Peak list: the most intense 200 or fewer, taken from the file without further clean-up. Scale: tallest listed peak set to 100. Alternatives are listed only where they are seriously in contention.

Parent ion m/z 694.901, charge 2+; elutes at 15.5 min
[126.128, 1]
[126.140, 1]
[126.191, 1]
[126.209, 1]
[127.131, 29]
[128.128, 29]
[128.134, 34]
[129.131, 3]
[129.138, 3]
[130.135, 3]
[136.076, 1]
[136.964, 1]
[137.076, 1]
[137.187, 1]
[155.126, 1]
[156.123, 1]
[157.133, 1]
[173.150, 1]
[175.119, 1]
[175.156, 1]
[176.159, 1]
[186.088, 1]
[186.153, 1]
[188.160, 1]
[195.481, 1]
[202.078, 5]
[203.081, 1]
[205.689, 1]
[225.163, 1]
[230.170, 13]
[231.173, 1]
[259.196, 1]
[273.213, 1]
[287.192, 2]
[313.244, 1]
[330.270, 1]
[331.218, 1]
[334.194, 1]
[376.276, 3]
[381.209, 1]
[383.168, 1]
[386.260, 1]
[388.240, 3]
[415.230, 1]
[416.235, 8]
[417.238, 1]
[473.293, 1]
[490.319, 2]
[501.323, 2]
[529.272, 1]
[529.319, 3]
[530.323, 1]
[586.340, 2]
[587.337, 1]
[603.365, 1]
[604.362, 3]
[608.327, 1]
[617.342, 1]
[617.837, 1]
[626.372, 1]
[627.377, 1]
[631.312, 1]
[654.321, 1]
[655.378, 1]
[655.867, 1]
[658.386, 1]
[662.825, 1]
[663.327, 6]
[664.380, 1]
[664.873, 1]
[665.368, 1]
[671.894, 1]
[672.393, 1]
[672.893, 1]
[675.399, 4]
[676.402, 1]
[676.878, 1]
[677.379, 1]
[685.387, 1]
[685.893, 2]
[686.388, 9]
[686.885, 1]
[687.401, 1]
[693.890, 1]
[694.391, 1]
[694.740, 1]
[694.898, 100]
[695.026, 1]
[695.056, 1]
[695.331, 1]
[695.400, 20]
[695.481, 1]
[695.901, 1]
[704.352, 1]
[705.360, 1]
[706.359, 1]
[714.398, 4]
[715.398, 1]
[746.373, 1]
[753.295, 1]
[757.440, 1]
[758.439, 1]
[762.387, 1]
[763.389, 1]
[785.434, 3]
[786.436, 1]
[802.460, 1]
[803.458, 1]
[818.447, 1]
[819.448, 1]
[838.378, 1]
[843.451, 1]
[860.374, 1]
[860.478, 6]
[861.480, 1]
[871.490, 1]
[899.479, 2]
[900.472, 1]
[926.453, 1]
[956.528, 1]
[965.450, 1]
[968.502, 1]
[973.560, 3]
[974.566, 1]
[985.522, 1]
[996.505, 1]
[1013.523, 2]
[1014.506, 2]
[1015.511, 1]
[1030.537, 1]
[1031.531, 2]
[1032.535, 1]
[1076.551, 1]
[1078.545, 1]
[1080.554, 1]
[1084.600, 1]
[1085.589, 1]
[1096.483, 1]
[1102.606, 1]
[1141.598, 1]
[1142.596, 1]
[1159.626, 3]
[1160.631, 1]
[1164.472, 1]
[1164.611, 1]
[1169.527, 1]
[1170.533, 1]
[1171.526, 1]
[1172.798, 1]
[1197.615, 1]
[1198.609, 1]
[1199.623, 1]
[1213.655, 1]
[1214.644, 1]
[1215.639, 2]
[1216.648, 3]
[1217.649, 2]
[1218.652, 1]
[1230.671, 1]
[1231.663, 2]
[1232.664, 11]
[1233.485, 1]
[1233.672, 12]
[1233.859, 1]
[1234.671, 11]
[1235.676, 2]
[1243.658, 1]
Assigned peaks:
376.276,y1 +K[TMT6plex]
490.319,y2 +N
604.362,y3 +N
675.399,y4 +A
803.458,y5 +Q
860.478,y6 +G
973.560,y7 +I
1102.606,y8 +E
287.192,b1 +[TMT6plex]-G
416.235,b2 +E
529.319,b3 +I
586.340,b4 +G
714.398,b5 +Q
785.434,b6 +A
899.479,b7 +N
1013.523,b8 +N
473.293,y2-NH3
843.451,y6-NH3
956.528,y7-NH3
1084.600,y8-H2O
1085.589,y8-NH3
259.196,a1
388.240,a2
501.323,a3
757.440,a6
871.490,a7
985.522,a8
685.893,precursor-H2O++
686.388,precursor-NH3++
694.898,precursor++
186.088,int(GQ)
230.170,cleaved tag
126.128,reporter
127.131,reporter
128.128,reporter
128.134,reporter
129.131,reporter
129.138,reporter
130.135,reporter
231.173,cleaved tag M+1
417.238,b2 M+1
530.323,b3 M+1
676.402,y4 M+1
686.885,precursor-NH3++ M+1
715.398,b5 M+1
758.439,a6 M+1
786.436,b6 M+1
861.480,y6 M+1
974.566,y7 M+1
Candidate sequences: {"[TMT6plex]-GEIGQANNK[TMT6plex]": "99%"}
PTMs: a TMT 6/10/11-plex tag on the N-terminus and a TMT 6/10/11-plex tag on K9; Theoretical neutral mass: 1387.7825 Da; Cleavages seen: 8 of 8; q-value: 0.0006; Precursor neutral mass: 1387.787 Da

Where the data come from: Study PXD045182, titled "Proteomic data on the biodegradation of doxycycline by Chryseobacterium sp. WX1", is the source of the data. Taxon: Chryseobacterium sp. P567. The sample: strain: WX1; material: cells; time: 24 h; medium: doxycycline degradation medium. The sample was digested using trypsin. Instrument = Orbitrap Exploris 480; fragmentation = HCD.